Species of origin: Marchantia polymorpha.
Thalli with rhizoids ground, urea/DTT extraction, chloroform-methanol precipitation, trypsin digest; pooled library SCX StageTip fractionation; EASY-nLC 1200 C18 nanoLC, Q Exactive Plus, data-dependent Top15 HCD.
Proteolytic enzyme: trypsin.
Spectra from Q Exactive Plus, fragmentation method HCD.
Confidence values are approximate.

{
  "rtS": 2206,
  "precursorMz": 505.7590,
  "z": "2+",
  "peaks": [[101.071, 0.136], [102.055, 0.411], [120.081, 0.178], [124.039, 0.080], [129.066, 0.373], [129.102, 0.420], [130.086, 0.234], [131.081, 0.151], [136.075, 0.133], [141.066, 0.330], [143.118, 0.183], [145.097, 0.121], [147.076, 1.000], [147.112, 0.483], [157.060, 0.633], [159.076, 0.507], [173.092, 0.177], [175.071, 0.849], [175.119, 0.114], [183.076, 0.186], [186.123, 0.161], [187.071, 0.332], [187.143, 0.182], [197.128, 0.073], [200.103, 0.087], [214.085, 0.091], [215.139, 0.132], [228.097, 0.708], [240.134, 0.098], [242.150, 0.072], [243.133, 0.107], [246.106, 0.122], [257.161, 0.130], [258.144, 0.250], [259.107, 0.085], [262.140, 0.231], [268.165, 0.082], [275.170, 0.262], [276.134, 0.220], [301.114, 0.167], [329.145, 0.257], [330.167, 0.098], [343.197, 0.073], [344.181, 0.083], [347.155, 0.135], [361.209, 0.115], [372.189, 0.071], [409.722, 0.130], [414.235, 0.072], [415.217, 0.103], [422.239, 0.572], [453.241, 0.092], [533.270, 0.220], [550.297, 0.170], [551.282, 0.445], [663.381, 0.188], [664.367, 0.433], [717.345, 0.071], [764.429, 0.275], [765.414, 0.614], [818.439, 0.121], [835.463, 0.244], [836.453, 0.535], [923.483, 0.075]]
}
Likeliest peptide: SSATIQ(+0.98)FQK
Posterior probability: 95%
Bonds covered: 8 of 8 | Observed mass: 1009.503 Da | Order not shown by the fragments: none
Annotated peaks: imm(Q) at 101.071, imm(F) at 120.081, y1-H2O at 129.102, y1-NH3 at 130.086, internal-SA-CO at 131.081, internal-SA-H2O at 141.066, internal-AT-CO at 145.097, a2 at 147.076, y1 at 147.112, b2-H2O at 157.060, internal-SA at 159.076, internal-AT at 173.092, b2 at 175.071, internal-TI-CO at 187.143, internal-TI-H2O at 197.128, internal-TI at 215.139, b3-H2O at 228.097, internal-IQ(+0.98) at 243.133, b3 at 246.106, y2-H2O at 257.161, y2-NH3 at 258.144, y2 at 275.170, internal-FQ at 276.134, b4-H2O at 329.145, internal-TIQ(+0.98) at 344.181, b4 at 347.155, y7-H2O++ at 409.722, internal-ATIQ(+0.98) at 415.217, y3 at 422.239, y8-H2O++ at 453.241, y4-H2O at 533.270, y4 at 551.282, y5 at 664.367, y6 at 765.414, y7-H2O at 818.439, y7 at 836.453, y8 at 923.483